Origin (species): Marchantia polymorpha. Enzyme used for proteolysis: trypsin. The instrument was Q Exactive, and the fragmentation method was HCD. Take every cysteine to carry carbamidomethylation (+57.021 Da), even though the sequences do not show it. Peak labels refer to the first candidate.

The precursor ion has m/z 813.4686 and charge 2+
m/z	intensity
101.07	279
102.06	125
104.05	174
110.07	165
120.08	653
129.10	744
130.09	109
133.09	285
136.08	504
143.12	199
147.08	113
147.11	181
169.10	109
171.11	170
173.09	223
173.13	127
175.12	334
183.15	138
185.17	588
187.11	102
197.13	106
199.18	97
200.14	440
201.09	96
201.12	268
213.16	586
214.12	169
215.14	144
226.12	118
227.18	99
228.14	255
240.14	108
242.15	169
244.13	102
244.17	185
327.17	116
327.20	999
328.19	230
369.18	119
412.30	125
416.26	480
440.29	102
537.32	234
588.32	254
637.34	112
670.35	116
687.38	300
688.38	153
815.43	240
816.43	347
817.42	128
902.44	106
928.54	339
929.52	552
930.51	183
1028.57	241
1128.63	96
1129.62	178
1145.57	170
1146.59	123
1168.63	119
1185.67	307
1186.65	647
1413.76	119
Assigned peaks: 175.12 (y1 +R) | 416.26 (y4 +GIA) | 588.32 (y6 +GD) | 687.38 (y7 +V) | 816.43 (y8 +Q(+0.98)) | 929.52 (y9 +L) | 1028.57 (y10 +V) | 1129.62 (y11 +T) | 1186.65 (y12 +G) | 1413.76 (y14 +NI) | 213.16 (b2 +IV) | 327.20 (b3 +N) | 440.29 (b4 +I) | 670.35 (y7-NH3) | 1168.63 (y12-H2O) | 185.17 (a2) | 412.30 (a4) | 242.15 (GIA internal)
Best candidate: IVNIGTVLQ(+0.98)VGDGIAR
Conf.: very high
Next best: -
Modified residues: deamidation on Q9 | Formula: C71H124N20O23 | Bond coverage: 11 of 15 | Observed mass: 1624.923 Da | Stretches of unproven order: I1-V2, G11-D12, G13-A15